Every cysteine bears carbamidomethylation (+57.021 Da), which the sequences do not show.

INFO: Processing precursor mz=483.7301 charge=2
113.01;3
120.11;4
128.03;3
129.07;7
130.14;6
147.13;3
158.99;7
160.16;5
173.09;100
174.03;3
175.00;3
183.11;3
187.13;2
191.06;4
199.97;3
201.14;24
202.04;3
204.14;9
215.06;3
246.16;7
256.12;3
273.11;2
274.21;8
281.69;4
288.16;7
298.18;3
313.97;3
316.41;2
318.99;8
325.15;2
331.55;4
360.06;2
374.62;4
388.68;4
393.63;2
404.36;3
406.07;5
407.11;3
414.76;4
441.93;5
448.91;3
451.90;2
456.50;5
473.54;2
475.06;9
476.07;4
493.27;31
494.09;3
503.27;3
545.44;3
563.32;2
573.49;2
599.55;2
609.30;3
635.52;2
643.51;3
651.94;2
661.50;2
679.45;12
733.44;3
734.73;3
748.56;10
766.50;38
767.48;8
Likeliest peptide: SLSWSSDGK
Assignment confidence: 99%
Mods: none; Elemental formula: C41H63N11O16; Theoretical neutral mass: 965.4454 Da; Mass error: +0.2 ppm; Intensity explained: 57%; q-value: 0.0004; Source protein: WD40 repeat domain-containing protein (KEC54_13135, A0AAX3WLX4); Protein positions: 220-228
Fragment assignments: y1 = 147.13; a2 = 173.09; b2-H2O = 183.11; y2-NH3 = 187.13; b2 = 201.14; y2 = 204.14; b3 = 288.16; p-H2O++ = 475.06; y5 = 493.27; y5 isotope = 494.09; y6 = 679.45; y7 = 766.50; y7 isotope = 767.48

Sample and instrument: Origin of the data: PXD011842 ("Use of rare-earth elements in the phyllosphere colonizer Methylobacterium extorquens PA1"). organism=Methylorubrum extorquens PA1. Sample conditions: strain: PA1; material: bacterial cells. Proteolytic enzyme: trypsin. Mass spectrometer Orbitrap Fusion, fragmentation HCD. Fragment m/z values are accurate only to about 0.5.